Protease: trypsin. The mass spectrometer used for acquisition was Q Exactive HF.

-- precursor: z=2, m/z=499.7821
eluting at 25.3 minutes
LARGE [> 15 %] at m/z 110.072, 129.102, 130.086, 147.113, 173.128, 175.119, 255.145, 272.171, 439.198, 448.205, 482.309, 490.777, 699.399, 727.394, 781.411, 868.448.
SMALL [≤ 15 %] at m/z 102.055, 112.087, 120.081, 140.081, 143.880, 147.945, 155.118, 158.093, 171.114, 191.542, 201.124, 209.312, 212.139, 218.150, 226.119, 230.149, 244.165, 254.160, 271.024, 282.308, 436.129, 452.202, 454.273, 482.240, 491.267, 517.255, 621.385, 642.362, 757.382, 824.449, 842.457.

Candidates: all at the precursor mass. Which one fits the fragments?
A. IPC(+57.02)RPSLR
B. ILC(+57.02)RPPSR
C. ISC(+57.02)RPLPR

Candidate C, ISC(+57.02)RPLPR. b and y ion matches: 2 for A, 2 for B and 7 for C.

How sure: 95%
Assigned peaks:
R-NH3 immonium	112.087
y1-NH3	158.093
a2	173.128
y1	175.119
b2	201.124
y2-H2O	254.160
y2-NH3	255.145
y2	272.171
y4	482.309
p-H2O 2+	490.777
p-NH3 2+	491.267
b4	517.255
y5-NH3	621.385
a6	699.399
b6	727.394
y6-NH3	781.411
b7	824.449
y7-NH3	868.448